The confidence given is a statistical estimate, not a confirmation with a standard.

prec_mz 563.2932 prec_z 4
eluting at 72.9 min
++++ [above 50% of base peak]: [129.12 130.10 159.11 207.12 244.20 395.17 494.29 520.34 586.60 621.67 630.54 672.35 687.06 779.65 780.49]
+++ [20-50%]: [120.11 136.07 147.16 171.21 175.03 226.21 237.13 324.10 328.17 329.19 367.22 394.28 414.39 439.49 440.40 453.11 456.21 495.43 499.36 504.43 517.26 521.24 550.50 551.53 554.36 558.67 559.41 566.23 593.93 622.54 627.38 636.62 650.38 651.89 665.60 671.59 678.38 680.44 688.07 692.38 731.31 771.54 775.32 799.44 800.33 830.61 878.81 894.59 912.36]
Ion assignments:
y1: 147.16
y2: 244.20
y4: 517.26
y5: 680.44
y9^2+: 566.23
y10^2+: 630.54
y11^2+: 687.06
y13^2+: 830.61
y14^3+: 586.60
b3: 395.17
b4: 494.29
b6: 692.38
y1-H2O: 129.12
y2-H2O: 226.21
y4-H2O: 499.36
a3: 367.22
y6 or y12^2+: 779.65
imm(Y): 136.07
imm(W): 159.11
b4 iso1: 495.43
Hits:
1) KEHVPTWLQNTHVYSWPK (almost certain, 99%)
Modifications: none | Chemical formula: C106H152N28O27 | Bond coverage: 11 of 17 | Observed mass: 2249.144 Da | Stretches of unproven order: K1-H3, N10-V13, S15-W16

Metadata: Organism of origin: Homo sapiens. Streptavidin (Mag-Strep XT) affinity purification from whole-cell extracts, on-bead trypsin digestion, TCEP reduction; nanoLC-MS/MS on a 50 cm PepMap C18 column with a 120 min gradient, Orbitrap Fusion, HCD with ion-trap MS/MS. The sample: strain: HEK-293T/17; material: cells, whole-cell extract; extract: streptavidin affinity purification, on-bead tryptic digest. Proteins were proteolysed with trypsin. Spectra were recorded on Orbitrap Fusion using HCD fragmentation. Fragment m/z values are accurate only to about 0.5.